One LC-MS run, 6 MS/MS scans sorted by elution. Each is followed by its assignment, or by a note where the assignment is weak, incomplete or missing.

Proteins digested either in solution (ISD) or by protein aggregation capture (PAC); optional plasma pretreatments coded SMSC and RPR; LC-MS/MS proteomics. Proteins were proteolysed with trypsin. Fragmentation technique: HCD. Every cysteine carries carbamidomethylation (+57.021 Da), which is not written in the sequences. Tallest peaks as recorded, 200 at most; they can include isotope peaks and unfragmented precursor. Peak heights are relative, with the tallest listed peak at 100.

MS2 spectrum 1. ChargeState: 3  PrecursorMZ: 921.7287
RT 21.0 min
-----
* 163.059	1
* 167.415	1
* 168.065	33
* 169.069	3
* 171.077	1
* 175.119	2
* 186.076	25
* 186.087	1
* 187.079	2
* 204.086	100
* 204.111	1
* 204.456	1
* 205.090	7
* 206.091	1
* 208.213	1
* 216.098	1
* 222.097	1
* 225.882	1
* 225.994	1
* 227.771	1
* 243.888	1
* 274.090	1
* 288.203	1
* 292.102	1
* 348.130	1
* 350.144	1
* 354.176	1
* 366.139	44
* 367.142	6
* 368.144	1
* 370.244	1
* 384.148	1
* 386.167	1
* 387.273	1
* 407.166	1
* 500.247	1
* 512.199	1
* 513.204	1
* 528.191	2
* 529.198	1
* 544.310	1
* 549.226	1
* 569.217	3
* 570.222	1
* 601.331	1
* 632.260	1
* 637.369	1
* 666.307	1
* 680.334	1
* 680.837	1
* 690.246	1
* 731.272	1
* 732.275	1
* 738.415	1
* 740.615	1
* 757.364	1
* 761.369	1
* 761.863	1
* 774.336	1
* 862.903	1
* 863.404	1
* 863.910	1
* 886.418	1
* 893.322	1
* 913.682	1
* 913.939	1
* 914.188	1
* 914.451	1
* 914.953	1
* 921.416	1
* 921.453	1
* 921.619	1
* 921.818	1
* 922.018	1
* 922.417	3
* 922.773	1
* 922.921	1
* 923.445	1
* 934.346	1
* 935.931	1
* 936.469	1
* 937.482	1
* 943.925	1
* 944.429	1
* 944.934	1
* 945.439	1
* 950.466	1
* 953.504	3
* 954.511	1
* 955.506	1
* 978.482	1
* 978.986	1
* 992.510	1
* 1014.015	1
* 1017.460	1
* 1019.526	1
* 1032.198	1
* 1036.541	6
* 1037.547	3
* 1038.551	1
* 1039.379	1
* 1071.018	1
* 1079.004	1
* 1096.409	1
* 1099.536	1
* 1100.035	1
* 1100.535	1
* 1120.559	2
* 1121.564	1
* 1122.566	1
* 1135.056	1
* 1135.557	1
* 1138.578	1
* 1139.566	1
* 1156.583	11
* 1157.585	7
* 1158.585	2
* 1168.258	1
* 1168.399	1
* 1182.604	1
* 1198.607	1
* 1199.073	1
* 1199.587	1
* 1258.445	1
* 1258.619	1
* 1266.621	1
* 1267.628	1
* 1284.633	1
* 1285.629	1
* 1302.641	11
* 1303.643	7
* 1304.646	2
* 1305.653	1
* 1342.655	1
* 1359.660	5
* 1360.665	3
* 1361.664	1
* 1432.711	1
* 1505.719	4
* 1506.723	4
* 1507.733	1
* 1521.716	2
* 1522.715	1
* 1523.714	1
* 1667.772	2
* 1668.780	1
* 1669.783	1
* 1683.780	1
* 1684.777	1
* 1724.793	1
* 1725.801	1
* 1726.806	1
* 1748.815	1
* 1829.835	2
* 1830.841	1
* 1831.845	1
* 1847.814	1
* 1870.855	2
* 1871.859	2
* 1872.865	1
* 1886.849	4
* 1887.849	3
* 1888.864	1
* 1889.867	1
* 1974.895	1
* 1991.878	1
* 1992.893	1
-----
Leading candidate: none found

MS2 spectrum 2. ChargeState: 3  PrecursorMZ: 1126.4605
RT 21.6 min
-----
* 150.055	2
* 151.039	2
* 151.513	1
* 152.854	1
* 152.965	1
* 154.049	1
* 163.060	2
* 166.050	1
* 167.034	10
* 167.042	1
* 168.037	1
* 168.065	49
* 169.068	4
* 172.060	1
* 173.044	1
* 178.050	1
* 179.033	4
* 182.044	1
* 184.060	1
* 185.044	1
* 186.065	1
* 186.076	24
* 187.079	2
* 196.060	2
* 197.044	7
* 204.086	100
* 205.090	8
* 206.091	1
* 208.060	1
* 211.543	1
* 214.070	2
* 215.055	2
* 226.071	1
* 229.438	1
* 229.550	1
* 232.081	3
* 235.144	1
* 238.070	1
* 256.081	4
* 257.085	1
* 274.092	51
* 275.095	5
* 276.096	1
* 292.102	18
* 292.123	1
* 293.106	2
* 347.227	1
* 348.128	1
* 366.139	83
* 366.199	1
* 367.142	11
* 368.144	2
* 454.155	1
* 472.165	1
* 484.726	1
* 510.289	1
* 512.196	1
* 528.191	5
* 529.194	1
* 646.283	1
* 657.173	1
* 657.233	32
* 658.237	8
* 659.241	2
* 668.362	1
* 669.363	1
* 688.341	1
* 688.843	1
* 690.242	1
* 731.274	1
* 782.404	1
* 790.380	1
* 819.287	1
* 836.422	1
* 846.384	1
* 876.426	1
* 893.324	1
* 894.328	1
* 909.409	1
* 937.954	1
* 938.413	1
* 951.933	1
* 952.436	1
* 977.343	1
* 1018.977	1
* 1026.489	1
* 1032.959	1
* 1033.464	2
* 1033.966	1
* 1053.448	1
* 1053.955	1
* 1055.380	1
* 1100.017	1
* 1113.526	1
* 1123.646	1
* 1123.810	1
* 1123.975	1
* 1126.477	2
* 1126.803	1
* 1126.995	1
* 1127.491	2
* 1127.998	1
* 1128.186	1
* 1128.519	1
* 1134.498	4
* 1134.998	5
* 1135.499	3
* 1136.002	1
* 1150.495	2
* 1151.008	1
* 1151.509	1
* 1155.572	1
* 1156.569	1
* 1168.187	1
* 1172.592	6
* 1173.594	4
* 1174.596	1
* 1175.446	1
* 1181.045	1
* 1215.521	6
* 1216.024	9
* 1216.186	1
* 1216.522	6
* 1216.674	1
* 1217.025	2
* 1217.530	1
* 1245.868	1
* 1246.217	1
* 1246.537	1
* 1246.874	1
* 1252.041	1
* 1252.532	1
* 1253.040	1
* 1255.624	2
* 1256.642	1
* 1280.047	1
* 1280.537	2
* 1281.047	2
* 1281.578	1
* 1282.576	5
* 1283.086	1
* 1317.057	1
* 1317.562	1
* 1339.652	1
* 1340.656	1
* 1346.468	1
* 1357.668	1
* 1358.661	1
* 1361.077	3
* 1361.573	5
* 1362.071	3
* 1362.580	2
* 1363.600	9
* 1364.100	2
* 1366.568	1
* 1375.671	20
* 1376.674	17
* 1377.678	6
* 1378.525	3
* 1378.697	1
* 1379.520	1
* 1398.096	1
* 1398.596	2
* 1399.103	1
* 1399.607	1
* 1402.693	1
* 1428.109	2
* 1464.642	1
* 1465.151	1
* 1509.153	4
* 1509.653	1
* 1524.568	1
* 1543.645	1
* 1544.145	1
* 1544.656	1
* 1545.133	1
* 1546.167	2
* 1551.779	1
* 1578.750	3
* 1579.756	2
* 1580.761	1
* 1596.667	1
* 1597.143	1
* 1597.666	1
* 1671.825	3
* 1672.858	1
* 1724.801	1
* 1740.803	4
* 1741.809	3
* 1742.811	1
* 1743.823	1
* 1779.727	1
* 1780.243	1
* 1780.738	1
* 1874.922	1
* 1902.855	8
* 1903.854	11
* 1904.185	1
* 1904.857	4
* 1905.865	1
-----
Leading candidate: no peptide assigned

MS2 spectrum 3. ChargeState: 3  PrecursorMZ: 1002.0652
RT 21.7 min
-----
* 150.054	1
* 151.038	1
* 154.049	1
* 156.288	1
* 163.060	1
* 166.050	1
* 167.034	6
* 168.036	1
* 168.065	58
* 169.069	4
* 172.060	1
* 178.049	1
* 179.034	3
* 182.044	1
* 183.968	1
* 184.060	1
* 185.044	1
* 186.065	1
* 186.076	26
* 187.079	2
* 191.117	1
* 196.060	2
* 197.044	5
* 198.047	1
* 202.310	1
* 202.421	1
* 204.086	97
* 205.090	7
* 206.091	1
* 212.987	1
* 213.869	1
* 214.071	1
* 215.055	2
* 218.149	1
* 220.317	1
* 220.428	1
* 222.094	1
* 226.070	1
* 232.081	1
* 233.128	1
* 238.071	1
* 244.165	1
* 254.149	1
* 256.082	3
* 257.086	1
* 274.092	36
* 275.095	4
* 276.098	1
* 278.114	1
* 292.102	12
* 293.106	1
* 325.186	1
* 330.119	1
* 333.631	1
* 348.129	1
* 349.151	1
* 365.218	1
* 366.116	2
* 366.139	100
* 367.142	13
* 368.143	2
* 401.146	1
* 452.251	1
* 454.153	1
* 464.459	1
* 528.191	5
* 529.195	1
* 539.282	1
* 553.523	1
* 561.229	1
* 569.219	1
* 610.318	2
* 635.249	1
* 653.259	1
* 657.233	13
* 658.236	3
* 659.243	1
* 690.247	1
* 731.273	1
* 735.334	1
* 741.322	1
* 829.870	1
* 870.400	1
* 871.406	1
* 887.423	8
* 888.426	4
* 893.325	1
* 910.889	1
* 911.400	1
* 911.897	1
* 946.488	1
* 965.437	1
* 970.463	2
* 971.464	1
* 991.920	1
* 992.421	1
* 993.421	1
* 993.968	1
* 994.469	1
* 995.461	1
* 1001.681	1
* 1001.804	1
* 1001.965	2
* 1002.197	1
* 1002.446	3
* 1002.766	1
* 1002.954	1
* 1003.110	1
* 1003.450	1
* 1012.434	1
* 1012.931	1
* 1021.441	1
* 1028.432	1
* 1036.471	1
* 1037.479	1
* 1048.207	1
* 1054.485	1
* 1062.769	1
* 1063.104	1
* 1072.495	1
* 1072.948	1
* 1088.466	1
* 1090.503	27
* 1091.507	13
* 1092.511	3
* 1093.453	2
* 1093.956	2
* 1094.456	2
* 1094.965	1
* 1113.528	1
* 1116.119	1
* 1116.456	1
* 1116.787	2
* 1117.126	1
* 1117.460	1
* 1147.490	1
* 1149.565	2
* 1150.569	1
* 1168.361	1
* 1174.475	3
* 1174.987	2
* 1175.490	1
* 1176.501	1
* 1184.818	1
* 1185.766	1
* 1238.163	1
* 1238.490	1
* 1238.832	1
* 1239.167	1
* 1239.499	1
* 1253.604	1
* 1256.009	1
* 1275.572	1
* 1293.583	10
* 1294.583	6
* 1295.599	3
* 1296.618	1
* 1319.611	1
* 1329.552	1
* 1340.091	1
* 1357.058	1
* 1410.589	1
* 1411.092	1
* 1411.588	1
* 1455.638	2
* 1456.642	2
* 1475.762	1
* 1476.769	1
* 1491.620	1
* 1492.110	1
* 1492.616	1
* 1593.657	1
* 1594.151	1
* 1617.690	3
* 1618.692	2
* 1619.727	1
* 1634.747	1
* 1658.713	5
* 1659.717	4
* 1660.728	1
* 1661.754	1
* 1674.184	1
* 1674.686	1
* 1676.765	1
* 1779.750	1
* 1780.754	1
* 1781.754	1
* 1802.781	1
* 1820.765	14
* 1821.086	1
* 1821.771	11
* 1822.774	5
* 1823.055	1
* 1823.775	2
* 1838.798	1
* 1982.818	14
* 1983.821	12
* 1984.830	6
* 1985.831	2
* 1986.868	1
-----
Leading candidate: YN(HexNAc5Hex5NeuAc1)ASSFAK
Chance of being right: 90%
Annotation:
m/z 452.251: y4
m/z 539.282: y5
m/z 610.318: y6
m/z 168.065: HexNAc-2H2O
m/z 186.076: HexNAc-H2O
m/z 204.086: HexNAc
m/z 274.092: NeuAc-H2O
m/z 292.102: NeuAc
m/z 366.139: HexHexNAc
m/z 528.191: Hex2HexNAc
m/z 657.233: HexHexNAcNeuAc
m/z 887.423: Y0
m/z 1090.503: Y1
m/z 1293.583: Y2
m/z 1455.638: Y3
m/z 1617.690: Y4
m/z 1779.750: Y5
m/z 169.069: HexNAc-2H2O isotope
m/z 187.079: HexNAc-H2O isotope
m/z 205.090: HexNAc isotope
m/z 206.091: HexNAc 2nd isotope
m/z 275.095: NeuAc-H2O isotope
m/z 276.098: NeuAc-H2O 2nd isotope
m/z 293.106: NeuAc isotope
m/z 367.142: HexHexNAc isotope
m/z 368.143: HexHexNAc 2nd isotope
m/z 529.195: Hex2HexNAc isotope
m/z 658.236: HexHexNAcNeuAc isotope
m/z 659.243: HexHexNAcNeuAc 2nd isotope
m/z 888.426: Y0 isotope
m/z 1091.507: Y1 isotope
m/z 1092.511: Y1 2nd isotope
m/z 1294.583: Y2 isotope
m/z 1456.642: Y3 isotope
m/z 1618.692: Y4 isotope
m/z 1780.754: Y5 isotope
m/z 1781.754: Y5 2nd isotope

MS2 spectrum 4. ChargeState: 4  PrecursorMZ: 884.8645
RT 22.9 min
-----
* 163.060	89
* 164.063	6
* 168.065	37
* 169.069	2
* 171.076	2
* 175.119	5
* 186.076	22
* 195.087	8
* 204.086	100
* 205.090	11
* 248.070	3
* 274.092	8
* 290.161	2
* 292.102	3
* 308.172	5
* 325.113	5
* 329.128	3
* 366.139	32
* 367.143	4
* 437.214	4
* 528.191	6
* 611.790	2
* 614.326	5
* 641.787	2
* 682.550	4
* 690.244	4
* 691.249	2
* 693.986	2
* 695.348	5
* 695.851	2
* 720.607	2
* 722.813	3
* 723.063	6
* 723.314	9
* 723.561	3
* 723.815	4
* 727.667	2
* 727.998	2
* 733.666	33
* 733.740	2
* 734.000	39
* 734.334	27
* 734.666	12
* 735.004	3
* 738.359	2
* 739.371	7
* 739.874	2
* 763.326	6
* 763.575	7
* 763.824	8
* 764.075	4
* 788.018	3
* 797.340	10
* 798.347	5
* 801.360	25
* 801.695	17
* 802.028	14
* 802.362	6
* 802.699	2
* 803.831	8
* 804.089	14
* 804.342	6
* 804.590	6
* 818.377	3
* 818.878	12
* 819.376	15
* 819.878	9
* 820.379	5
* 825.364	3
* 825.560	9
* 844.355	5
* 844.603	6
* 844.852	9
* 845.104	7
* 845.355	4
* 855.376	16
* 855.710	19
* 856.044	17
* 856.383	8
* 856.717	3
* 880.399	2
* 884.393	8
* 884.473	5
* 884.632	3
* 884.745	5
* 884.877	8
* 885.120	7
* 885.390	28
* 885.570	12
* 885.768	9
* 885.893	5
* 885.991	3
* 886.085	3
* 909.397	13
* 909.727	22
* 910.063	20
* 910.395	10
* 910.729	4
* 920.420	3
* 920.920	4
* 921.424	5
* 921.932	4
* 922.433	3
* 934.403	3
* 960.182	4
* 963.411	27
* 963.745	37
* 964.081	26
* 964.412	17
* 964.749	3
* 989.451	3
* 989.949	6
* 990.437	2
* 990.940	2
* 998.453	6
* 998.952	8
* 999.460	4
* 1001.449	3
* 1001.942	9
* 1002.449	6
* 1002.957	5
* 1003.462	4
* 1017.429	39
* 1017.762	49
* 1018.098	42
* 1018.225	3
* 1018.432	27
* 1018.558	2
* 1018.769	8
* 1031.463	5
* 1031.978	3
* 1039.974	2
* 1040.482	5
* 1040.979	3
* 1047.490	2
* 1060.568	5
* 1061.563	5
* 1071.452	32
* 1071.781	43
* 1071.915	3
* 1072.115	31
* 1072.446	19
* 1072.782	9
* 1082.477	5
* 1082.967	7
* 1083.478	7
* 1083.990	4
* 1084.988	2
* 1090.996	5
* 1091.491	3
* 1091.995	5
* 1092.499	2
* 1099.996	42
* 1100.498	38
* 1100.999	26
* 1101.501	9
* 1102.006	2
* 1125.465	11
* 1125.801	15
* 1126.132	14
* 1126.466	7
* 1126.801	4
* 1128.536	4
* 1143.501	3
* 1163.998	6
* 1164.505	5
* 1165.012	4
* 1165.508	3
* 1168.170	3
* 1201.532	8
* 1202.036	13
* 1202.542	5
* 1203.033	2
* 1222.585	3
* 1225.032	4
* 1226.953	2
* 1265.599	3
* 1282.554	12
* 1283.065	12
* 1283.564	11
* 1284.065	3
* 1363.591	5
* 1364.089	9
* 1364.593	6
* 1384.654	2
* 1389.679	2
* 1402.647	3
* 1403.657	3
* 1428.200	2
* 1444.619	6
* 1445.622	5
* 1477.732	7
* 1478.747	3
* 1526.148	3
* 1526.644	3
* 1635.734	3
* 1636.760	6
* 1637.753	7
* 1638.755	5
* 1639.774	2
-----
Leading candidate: HGLESASDHHGNFSITMR with an N-glycan of about 1541 Da, composition not settled
Chance of being right: 90%
Annotation:
m/z 175.119: y1
m/z 195.087: b2
m/z 308.172: b3
m/z 437.214: b4
m/z 797.340: b8
m/z 934.403: b9
m/z 1071.452: b10
m/z 920.920: y17-H2O++
m/z 290.161: b3-H2O
m/z 168.065: HexNAc-2H2O
m/z 186.076: HexNAc-H2O
m/z 204.086: HexNAc
m/z 366.139: HexHexNAc
m/z 528.191: Hex2HexNAc
m/z 641.787: Y3++++
m/z 722.813: Y5++++
m/z 733.666: Y1+++
m/z 801.360: Y2+++
m/z 855.376: Y3+++
m/z 909.397: Y4+++
m/z 963.411: Y5+++
m/z 998.453: Y0++
m/z 1099.996: Y1++
m/z 1201.532: Y2++
m/z 1282.554: Y3++
m/z 1363.591: Y4++
m/z 1444.619: Y5++
m/z 169.069: HexNAc-2H2O isotope
m/z 205.090: HexNAc isotope
m/z 367.143: HexHexNAc isotope
m/z 723.063: Y5++++ isotope
m/z 723.314: Y5++++ 2nd isotope
m/z 723.561: Y5++++ 3rd isotope
m/z 734.000: Y1+++ isotope
m/z 734.334: Y1+++ 2nd isotope
m/z 734.666: Y1+++ 3rd isotope
m/z 798.347: b8 isotope
m/z 801.695: Y2+++ isotope
m/z 802.028: Y2+++ 2nd isotope
m/z 802.362: Y2+++ 3rd isotope
m/z 855.710: Y3+++ isotope
m/z 856.044: Y3+++ 2nd isotope
m/z 856.383: Y3+++ 3rd isotope
m/z 909.727: Y4+++ isotope
m/z 910.063: Y4+++ 2nd isotope
m/z 910.395: Y4+++ 3rd isotope
m/z 921.424: y17-H2O++ isotope
m/z 921.932: y17-H2O++ 2nd isotope
m/z 922.433: y17-H2O++ 3rd isotope
m/z 963.745: Y5+++ isotope
m/z 964.081: Y5+++ 2nd isotope
m/z 964.412: Y5+++ 3rd isotope
m/z 998.952: Y0++ isotope
m/z 999.460: Y0++ 2nd isotope
m/z 1100.498: Y1++ isotope
m/z 1100.999: Y1++ 2nd isotope
m/z 1101.501: Y1++ 3rd isotope
m/z 1202.036: Y2++ isotope
m/z 1202.542: Y2++ 2nd isotope
m/z 1203.033: Y2++ 3rd isotope
m/z 1283.065: Y3++ isotope
m/z 1283.564: Y3++ 2nd isotope
m/z 1284.065: Y3++ 3rd isotope
m/z 1364.089: Y4++ isotope
m/z 1364.593: Y4++ 2nd isotope

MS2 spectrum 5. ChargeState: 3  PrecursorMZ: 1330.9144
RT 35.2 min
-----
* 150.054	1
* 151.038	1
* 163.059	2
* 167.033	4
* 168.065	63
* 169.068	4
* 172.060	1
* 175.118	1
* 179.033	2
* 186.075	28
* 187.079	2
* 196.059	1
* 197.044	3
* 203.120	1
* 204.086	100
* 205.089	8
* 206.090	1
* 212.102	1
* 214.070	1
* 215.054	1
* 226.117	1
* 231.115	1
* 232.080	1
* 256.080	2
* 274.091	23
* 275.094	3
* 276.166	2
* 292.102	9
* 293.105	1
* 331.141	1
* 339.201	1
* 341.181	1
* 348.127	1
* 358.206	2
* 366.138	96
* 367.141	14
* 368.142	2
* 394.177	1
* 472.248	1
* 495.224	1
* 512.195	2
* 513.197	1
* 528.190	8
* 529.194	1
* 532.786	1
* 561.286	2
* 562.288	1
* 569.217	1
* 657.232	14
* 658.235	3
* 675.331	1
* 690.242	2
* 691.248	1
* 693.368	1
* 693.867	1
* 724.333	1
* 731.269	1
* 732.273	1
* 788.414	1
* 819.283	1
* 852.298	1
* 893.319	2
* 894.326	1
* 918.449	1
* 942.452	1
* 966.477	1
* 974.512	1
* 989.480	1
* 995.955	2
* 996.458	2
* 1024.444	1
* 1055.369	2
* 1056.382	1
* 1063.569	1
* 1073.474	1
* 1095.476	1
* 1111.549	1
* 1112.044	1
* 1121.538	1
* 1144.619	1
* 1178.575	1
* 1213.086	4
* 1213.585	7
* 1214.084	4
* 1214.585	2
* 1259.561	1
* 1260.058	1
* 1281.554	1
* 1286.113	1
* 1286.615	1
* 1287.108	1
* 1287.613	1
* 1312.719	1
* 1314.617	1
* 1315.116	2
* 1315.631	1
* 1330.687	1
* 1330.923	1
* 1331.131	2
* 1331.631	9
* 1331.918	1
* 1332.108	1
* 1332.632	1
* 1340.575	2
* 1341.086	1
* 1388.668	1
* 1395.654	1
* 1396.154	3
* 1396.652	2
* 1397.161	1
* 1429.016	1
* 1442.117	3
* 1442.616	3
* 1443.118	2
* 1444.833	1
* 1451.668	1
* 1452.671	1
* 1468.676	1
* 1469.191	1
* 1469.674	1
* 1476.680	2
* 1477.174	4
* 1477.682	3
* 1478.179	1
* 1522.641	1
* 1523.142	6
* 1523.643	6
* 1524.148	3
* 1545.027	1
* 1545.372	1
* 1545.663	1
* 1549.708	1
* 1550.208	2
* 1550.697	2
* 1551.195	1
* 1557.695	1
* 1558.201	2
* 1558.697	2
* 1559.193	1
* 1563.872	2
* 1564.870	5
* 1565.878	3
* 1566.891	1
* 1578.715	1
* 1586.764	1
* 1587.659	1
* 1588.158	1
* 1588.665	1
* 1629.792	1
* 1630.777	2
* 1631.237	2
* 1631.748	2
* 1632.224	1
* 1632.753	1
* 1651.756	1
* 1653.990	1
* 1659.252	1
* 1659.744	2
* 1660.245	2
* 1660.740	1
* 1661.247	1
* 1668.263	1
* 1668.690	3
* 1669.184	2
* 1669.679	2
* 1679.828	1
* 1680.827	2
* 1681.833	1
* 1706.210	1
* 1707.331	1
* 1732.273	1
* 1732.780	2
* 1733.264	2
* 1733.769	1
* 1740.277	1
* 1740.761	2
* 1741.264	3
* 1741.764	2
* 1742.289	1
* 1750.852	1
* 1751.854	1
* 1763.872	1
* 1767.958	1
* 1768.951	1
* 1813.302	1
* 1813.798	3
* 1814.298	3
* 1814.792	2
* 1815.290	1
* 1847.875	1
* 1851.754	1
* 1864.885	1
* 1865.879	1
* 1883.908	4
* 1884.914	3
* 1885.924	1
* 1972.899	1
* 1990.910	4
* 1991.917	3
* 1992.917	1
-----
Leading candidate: no reliable match

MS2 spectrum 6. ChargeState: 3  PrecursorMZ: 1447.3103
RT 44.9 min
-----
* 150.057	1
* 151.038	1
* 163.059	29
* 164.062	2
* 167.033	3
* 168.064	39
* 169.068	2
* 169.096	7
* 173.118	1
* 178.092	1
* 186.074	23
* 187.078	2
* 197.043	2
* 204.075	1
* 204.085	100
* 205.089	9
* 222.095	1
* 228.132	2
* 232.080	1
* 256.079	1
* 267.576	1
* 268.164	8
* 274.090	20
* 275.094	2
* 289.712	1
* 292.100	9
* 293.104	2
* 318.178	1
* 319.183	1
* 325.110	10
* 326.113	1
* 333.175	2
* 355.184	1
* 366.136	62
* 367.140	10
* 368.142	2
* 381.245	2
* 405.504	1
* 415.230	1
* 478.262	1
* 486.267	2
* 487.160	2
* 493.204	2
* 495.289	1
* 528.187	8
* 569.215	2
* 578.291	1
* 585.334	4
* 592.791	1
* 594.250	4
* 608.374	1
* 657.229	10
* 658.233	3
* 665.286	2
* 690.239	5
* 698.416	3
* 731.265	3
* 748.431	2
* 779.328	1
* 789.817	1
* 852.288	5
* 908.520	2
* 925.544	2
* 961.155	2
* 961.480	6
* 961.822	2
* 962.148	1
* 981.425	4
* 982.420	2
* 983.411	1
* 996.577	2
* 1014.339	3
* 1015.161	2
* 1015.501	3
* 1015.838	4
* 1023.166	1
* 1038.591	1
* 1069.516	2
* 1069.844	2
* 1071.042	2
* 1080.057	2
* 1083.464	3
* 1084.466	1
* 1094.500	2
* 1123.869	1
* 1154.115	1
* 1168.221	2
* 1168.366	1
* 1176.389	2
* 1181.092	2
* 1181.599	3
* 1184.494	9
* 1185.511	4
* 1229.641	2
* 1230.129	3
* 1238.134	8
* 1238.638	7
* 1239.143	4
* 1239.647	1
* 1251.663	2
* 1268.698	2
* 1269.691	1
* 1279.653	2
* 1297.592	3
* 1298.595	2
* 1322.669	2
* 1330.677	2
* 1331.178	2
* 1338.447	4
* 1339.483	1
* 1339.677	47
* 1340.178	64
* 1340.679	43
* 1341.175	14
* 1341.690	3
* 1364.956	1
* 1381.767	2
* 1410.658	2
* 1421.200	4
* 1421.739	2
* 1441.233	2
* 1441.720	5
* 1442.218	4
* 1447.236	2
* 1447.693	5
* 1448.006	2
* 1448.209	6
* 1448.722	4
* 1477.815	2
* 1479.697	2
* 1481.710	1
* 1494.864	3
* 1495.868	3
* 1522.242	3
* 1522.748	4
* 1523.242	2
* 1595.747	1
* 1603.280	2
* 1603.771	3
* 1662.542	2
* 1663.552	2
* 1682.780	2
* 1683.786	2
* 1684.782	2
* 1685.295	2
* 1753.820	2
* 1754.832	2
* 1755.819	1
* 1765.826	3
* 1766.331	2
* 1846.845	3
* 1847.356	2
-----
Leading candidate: GLFPAVLNLASNALITTNATCGEK with an N-glycan of about 1865 Da, composition not settled
Chance of being right: 90%
Annotation:
m/z 333.175: y3
m/z 493.204: y4
m/z 594.250: y5
m/z 665.286: y6
m/z 779.328: y7
m/z 981.425: y9
m/z 1094.500: y10
m/z 1479.697: y14
m/z 318.178: b3
m/z 415.230: b4
m/z 486.267: b5
m/z 585.334: b6
m/z 698.416: b7
m/z 925.544: b9
m/z 996.577: b10
m/z 1268.698: b13
m/z 1381.767: b14
m/z 1494.864: b15
m/z 1071.042: y21-NH3++
m/z 908.520: b9-NH3
m/z 1251.663: b13-NH3
m/z 1477.815: b15-NH3
m/z 168.064: HexNAc-2H2O
m/z 186.074: HexNAc-H2O
m/z 204.085: HexNAc
m/z 366.136: HexHexNAc
m/z 528.187: Hex2HexNAc
m/z 961.155: Y2+++
m/z 1015.161: Y3+++
m/z 1238.134: Y0++
m/z 1339.677: Y1++
m/z 1522.242: Y3++
m/z 1603.280: Y4++
m/z 169.096: internal PA
m/z 228.132: internal LN
m/z 268.164: internal PAV
m/z 381.245: internal PAVL
m/z 495.289: internal PAVLN
m/z 608.374: internal PAVLNL
m/z 169.068: HexNAc-2H2O isotope
m/z 187.078: HexNAc-H2O isotope
m/z 205.089: HexNAc isotope
m/z 367.140: HexHexNAc isotope
m/z 368.142: HexHexNAc 2nd isotope
m/z 982.420: y9 isotope
m/z 1015.501: Y3+++ isotope
m/z 1015.838: Y3+++ 2nd isotope
m/z 1238.638: Y0++ isotope
m/z 1239.143: Y0++ 2nd isotope
m/z 1239.647: Y0++ 3rd isotope
m/z 1269.691: b13 isotope
m/z 1340.178: Y1++ isotope
m/z 1340.679: Y1++ 2nd isotope
m/z 1341.175: Y1++ 3rd isotope
m/z 1495.868: b15 isotope
m/z 1522.748: Y3++ isotope
m/z 1523.242: Y3++ 2nd isotope
m/z 1603.771: Y4++ isotope